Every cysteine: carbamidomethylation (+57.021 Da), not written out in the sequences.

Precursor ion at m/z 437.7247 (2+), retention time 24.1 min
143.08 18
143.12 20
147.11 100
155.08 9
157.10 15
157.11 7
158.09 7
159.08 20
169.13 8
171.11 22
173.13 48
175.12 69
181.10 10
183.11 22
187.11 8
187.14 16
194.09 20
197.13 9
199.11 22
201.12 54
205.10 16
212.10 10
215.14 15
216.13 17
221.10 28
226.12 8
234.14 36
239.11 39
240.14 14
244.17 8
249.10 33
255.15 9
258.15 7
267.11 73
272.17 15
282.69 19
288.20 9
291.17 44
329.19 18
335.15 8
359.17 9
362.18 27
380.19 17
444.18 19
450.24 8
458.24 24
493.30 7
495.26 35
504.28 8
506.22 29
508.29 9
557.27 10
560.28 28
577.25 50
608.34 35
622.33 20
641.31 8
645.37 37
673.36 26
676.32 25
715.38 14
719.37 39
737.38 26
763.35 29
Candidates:
- HEIGFGSK [99%]
Mods: none; Calculated monoisotopic mass: 873.4345 Da; Precursor error: +0.4 ppm; Share of listed intensity explained: 36%; From protein: protein deglycase (PARK7, A0A9L0SBB9); Protein positions: 115-122; Taxon: Equus caballus; Precursor neutral mass: 873.435 Da; Order taken from the database: G4-F5
Marked peaks: 147.11 y1 | 216.13 y2-18 | 234.14 y2 | 239.11 a2 | 249.10 b2-18 | 267.11 b2 | 291.17 y3 | 362.18 b3-18 | 380.19 b3 | 495.26 y5 | 608.34 y6 | 641.31 b6 | 719.37 y7-18 | 737.38 y7

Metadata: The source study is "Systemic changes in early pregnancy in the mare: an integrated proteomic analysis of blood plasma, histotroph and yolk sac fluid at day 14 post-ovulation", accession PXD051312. Biological source: Equus caballus. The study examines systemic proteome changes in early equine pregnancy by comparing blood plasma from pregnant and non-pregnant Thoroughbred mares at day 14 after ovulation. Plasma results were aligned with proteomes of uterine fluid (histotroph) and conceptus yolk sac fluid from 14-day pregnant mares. The sample was digested using trypsin. Fragmentation technique: HCD.